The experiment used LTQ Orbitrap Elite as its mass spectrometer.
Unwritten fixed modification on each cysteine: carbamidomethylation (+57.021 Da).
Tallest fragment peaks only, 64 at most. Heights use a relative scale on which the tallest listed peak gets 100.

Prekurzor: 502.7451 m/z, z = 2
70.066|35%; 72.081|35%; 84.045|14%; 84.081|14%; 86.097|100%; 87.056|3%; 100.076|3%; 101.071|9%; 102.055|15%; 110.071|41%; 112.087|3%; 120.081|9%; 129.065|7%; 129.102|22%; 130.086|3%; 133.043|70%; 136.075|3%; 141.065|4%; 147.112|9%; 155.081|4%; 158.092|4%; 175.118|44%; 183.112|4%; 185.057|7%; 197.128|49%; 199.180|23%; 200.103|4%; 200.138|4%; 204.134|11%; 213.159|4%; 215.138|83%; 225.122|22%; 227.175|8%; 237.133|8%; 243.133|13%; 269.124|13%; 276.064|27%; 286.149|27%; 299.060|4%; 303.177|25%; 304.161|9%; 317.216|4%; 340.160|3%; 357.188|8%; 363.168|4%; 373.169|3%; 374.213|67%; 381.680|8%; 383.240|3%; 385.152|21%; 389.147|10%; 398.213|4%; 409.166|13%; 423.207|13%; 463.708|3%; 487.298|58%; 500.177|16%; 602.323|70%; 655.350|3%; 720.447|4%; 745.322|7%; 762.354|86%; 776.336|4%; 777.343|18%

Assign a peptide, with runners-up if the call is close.
ELCDLAQR (0.99)

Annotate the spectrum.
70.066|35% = ?; 72.081|35% = ?; 84.045|14% = E-H2O immonium; 84.081|14% = ?; 86.097|100% = L/I immonium; 87.056|3% = ?; 100.076|3% = ?; 101.071|9% = Q immonium; 102.055|15% = a1; 110.071|41% = ?; 112.087|3% = R-NH3 immonium; 120.081|9% = ?; 129.065|7% = ?; 129.102|22% = ?; 130.086|3% = ?; 133.043|70% = C(cam) immonium; 136.075|3% = ?; 141.065|4% = ?; 147.112|9% = ?; 155.081|4% = ?; 158.092|4% = y1-NH3; 175.118|44% = y1; 183.112|4% = ?; 185.057|7% = ?; 197.128|49% = ?; 199.180|23% = ?; 200.103|4% = int. AQ; 200.138|4% = ?; 204.134|11% = ?; 213.159|4% = ?; 215.138|83% = a2; 225.122|22% = b2-H2O; 227.175|8% = ?; 237.133|8% = ?; 243.133|13% = b2; 269.124|13% = ?; 276.064|27% = int. CD; 286.149|27% = y2-NH3; 299.060|4% = ?; 303.177|25% = y2; 304.161|9% = ?; 317.216|4% = ?; 340.160|3% = ?; 357.188|8% = y3-NH3; 363.168|4% = ?; 373.169|3% = y6-NH3²⁺; 374.213|67% = y3; 381.680|8% = y6²⁺; 383.240|3% = ?; 385.152|21% = b3-H2O; 389.147|10% = int. LCD; 398.213|4% = ?; 409.166|13% = ?; 423.207|13% = ?; 463.708|3% = ?; 487.298|58% = y4; 500.177|16% = b4-H2O; 602.323|70% = y5; 655.350|3% = ?; 720.447|4% = ?; 745.322|7% = y6-NH3; 762.354|86% = y6; 776.336|4% = ?; 777.343|18% = ?

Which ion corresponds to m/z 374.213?
At m/z 374.213 the ion is y3, which denotes the last 3 residues (AQR), charge 1+.

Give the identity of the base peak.
At m/z 86.097: L/I immonium, corresponding to the immonium ion of leucine or isoleucine.

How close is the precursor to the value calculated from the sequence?
That is an error of 0.0 ppm, since the calculated m/z is 502.7451.